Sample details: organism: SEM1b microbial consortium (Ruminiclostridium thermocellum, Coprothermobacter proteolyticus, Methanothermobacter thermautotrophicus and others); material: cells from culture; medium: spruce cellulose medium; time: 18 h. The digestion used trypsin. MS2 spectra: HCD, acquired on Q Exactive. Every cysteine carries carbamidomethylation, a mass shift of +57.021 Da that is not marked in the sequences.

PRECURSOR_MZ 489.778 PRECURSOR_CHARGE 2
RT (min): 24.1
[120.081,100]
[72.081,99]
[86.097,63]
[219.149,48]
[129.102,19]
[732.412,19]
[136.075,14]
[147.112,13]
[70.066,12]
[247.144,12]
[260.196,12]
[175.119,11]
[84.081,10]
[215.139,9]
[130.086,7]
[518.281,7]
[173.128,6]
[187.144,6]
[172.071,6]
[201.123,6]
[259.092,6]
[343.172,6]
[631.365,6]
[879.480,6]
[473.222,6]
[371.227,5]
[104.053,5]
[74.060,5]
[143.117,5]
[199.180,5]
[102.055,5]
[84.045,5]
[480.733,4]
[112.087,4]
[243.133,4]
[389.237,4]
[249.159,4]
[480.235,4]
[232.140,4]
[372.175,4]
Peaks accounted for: 120.081 (imm. F) | 72.081 (imm. V) | 86.097 (imm. L/I) | 219.149 (a2) | 129.102 (y1-H2O) | 732.412 (y6) | 147.112 (y1) | 247.144 (b2) | 260.196 (y2) | 84.081 (imm. K-NH3) | 215.139 (int(TL)) | 130.086 (y1-NH3) | 518.281 (y4) | 187.144 (int(TL-CO)) | 259.092 (int(EE)) | 631.365 (y5) | 879.480 (y7) | 473.222 (int(TLEE)) | 371.227 (y3-H2O) | 74.060 (imm. T) | 102.055 (imm. E) | 84.045 (imm. E-H2O) | 243.133 (int(LE)) | 389.237 (y3) | 372.175 (int(LEE))
Candidate: VFTLEELK (confidence 99%)
Modifications: none | Calculated mass: 977.5433 Da | Cleavages seen: 7 of 7 | Protein: Aminotransferase (Cthe_2793, A3DJ63) | Position in protein: 175-182